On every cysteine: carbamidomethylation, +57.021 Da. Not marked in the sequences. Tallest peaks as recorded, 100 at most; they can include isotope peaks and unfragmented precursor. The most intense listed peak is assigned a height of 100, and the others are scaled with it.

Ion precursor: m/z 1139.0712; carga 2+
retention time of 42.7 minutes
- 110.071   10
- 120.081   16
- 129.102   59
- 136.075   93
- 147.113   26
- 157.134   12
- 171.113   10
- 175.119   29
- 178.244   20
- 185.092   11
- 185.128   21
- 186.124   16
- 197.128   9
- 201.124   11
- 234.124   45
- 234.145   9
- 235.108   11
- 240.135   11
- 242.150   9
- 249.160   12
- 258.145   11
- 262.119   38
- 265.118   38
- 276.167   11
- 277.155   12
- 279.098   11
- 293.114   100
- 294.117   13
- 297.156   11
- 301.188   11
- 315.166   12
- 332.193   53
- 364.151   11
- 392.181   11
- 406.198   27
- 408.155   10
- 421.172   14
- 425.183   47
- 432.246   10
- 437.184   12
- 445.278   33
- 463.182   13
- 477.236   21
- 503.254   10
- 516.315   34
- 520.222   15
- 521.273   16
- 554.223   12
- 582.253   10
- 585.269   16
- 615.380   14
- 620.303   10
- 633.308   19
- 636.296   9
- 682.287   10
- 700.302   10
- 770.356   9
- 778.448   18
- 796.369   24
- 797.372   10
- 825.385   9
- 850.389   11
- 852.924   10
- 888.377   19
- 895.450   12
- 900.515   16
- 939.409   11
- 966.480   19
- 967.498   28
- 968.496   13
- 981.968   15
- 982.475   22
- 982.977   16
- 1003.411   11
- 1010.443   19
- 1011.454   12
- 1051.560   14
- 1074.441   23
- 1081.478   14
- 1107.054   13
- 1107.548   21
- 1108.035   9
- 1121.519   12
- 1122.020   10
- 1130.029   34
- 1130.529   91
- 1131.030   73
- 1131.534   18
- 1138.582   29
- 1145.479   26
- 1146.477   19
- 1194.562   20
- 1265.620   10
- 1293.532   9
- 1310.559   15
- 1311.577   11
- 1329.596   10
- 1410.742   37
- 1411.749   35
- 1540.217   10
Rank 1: NFYEQGKPVYCIYVAIGQK (confidence 0.99)
Mass error: -0.9 ppm
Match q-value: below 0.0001
Species: Prevotella intermedia
Precursor neutral mass: 2276.128 Da
Residues the ladder does not order: N1-F2, G6-K7, P8-Y10, C11-I12, G17-Q18
Fragment matches:
147.113: y1
332.193: y3
445.278: y4
516.315: y5
615.380: y6
778.448: y7
1051.560: y9
1410.742: y12
262.119: b2
425.183: b3
554.223: b4
682.287: b5
129.102: y1-18
258.145: y2-17
315.166: y3-17
408.155: b3-17
234.124: a2
242.150: AIG internal
421.172: YEQ internal
437.184: YCI internal
520.222: PVYC internal
633.308: PVYCI internal
796.369: PVYCIY internal
120.081: imm(F)
136.075: imm(Y)
797.372: PVYCIY internal iso1
1411.749: y12 iso1

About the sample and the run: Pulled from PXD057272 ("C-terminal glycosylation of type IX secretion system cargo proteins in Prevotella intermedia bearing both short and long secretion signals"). Material from Prevotella intermedia ATCC 25611 = DSM 20706 was analysed. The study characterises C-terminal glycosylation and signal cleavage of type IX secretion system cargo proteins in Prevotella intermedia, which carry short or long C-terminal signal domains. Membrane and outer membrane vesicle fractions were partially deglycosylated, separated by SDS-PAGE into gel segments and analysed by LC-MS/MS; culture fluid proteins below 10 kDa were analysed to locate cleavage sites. Peptides were produced with trypsin as the protease. Data acquired on Orbitrap Fusion Lumos.